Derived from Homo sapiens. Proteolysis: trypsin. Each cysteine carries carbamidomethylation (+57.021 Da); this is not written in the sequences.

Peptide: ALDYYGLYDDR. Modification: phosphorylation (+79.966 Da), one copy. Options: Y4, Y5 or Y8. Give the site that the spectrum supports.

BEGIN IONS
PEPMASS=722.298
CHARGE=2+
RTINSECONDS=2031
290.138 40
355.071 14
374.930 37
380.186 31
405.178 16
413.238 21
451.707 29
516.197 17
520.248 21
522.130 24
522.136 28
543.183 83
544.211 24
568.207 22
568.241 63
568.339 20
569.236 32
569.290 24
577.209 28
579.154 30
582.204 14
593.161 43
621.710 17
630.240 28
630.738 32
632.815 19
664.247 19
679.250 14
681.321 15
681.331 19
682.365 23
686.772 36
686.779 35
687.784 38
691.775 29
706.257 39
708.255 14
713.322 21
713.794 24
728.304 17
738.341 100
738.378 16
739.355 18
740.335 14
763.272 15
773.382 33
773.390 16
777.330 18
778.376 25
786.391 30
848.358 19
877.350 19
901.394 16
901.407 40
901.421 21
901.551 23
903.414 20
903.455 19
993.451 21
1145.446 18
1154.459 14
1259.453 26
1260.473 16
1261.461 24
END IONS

Putting the modification on Y4 matches b4 at 543.183 and y7 at 901.407; putting it on Y5 does not. Agreement with b4 at 543.183, y4 at 568.241 and y6 at 738.341 is found for Y4 but not for Y8. site: Y4 | peptide: ALDY(ph)YGLYDDR.

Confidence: 99%
Fragment matches: y3 (405.18); internal DY(ph)Y (522.13); b4 (543.18); y4 (568.24); internal Y(ph)YGL (577.21); internal DY(ph)YG (579.15); y9-NH3(2+) (621.71); y9(2+) (630.24); y9(2+) isotope (630.74); y5 (681.32); y10(2+) (686.78); b5 (706.26); precursor-NH3(2+) (713.79); y6 (738.34); b6 (763.27); y7 (901.41); b9 (1154.46); y9 (1259.45)